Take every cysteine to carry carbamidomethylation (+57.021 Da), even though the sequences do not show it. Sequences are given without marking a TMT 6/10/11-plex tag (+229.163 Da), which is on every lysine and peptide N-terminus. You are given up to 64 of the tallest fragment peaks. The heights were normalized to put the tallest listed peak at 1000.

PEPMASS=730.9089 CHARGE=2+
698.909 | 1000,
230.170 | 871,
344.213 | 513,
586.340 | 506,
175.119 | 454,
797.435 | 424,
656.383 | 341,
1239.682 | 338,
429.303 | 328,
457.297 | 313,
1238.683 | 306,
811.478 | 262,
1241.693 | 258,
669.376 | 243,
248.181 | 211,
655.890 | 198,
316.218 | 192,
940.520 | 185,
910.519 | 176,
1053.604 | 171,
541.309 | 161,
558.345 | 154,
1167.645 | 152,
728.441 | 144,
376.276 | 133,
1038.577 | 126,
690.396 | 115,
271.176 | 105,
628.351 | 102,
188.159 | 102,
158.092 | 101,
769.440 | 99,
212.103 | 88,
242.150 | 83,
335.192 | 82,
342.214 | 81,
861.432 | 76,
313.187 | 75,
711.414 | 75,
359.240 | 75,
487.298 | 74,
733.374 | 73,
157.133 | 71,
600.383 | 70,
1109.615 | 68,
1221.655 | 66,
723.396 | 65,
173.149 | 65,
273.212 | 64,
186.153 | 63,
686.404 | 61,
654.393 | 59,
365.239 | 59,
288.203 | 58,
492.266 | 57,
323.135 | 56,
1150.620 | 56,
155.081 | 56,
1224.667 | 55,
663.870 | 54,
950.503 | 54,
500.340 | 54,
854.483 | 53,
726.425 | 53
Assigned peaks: 175.119 -> y1, 288.203 -> y2, 359.240 -> y3, 487.298 -> y4, 600.383 -> y5, 728.441 -> y6, 344.213 -> b1, 457.297 -> b2, 586.340 -> b3, 733.374 -> b4, 861.432 -> b5, 158.092 -> y1-NH3, 271.176 -> y2-NH3, 342.214 -> y3-NH3, 711.414 -> y6-NH3, 811.478 -> y7-CH4SO, 940.520 -> y8-CH4SO, 1053.604 -> y9-CH4SO, 669.376 -> b4-CH4SO, 797.435 -> b5-CH4SO, 910.519 -> b6-CH4SO, 1038.577 -> b7-CH4SO, 1109.615 -> b8-CH4SO, 316.218 -> a1, 429.303 -> a2, 558.345 -> a3, 698.909 -> precursor-CH4SO²⁺, 313.187 -> internal-LQA, 230.170 -> cleaved tag
Suggested sequence: NIEM[+15.9949]QLQAIR
Confidence: 99%
Elemental formula: C59[13C]4H110N17[15N]O19S
Calculated mass: 1459.8020 Da
Precursor mass error: +0.9 ppm
Matched intensity: 64%
Backbone bonds with an ion: 9 of 9
Source protein: Cilia- and flagella-associated protein 36 (Cfap36, Q4V8E4)
Organism: Rattus norvegicus

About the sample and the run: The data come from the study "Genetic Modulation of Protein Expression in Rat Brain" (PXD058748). Organism of origin: Rattus norvegicus. Sample details: material: whole brain. Digestion of the proteins employed trypsin. MS instrument: Orbitrap Fusion | fragmentation: HCD.